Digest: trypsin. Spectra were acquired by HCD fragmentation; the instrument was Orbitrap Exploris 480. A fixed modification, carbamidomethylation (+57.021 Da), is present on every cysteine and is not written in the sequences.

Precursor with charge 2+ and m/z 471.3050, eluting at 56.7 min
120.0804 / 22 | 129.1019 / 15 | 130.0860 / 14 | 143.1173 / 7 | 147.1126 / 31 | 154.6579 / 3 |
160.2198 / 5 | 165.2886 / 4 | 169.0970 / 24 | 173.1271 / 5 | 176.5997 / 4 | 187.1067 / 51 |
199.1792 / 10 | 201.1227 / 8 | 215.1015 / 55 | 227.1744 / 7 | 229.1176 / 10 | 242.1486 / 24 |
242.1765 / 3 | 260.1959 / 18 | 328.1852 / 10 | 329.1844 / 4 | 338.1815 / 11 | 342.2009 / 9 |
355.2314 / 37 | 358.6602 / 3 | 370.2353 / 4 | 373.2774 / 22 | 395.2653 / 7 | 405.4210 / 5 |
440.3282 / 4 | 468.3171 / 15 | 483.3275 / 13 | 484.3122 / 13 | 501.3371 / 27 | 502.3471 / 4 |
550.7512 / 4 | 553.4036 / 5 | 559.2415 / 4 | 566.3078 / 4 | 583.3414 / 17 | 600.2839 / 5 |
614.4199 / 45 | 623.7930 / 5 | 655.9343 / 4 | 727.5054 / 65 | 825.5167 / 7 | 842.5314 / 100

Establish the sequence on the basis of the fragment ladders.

For precursor m/z 471.3050 and charge 2+: neutral mass 940.595 Da.

We read the y series from the C-terminus, starting from water plus a proton (19.018):
y1 147.1126: +128.0948 = K
y2 260.1959: +113.0833 = L/I
y3 373.2774: +113.0815 = L/I
y4 501.3371: +128.0597 = Q
y5 614.4199: +113.0828 = L/I
y6 727.5054: +113.0855 = L/I
y7 842.5314: +115.0260 = D
Subtract the last y ion from the whole peptide (MH+): 99.07 = V

In the b series, reading runs from the N-terminus and begins at a proton (1.007):
b2 215.1015: +214.0942 = maybe D + V; order not shown
b3 328.1852: +113.0837 = L/I

Result: VDLLQLIK, 940.596 Da (calculated). The mass differences alone cannot distinguish L from I.

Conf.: very strong, 99%
Explained peaks: y1 147.1126; y2 260.1959; y3 373.2774; y4 501.3371; y5 614.4199; y6 727.5054; y7 842.5314; b2 215.1015; b3 328.1852; y1-H2O 129.1019; y1-NH3 130.0860; y4-H2O 483.3275; y4-NH3 484.3122; a2 187.1067; int LL-CO 199.1792; int DL-CO 201.1227; int LL 227.1744; int DL 229.1176; int LQ 242.1486; int DLL 342.2009; int LLQ 355.2314; int LLQL 468.3171